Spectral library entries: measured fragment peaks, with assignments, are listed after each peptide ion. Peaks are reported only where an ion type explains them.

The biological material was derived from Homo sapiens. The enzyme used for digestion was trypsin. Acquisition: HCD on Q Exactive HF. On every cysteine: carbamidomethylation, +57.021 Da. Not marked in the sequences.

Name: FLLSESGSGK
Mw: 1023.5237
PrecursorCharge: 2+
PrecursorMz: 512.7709
data:
  - [120.081, 86.7, "imm(F)"]
  - [129.102, 30.4, "y1-H2O"]
  - [130.086, 11.8, "y1-NH3"]
  - [147.113, 22.0, "y1"]
  - [186.124, 7.0, "y2-H2O"]
  - [199.071, 5.4, "SE-H2O internal"]
  - [201.123, 6.7, "LS internal"]
  - [204.134, 7.6, "y2"]
  - [217.081, 6.6, "SE internal"]
  - [233.165, 100.0, "a2"]
  - [261.159, 42.7, "b2"]
  - [291.166, 10.5, "y3"]
  - [348.188, 10.2, "y4"]
  - [435.219, 24.5, "y5"]
  - [564.262, 14.0, "y6"]
  - [633.281, 4.3, "y7-H2O"]
  - [651.295, 62.4, "y7"]
  - [746.367, 8.9, "y8-H2O"]
  - [764.380, 92.2, "y8"]
  - [877.458, 12.4, "y9"]
Confidence: 99%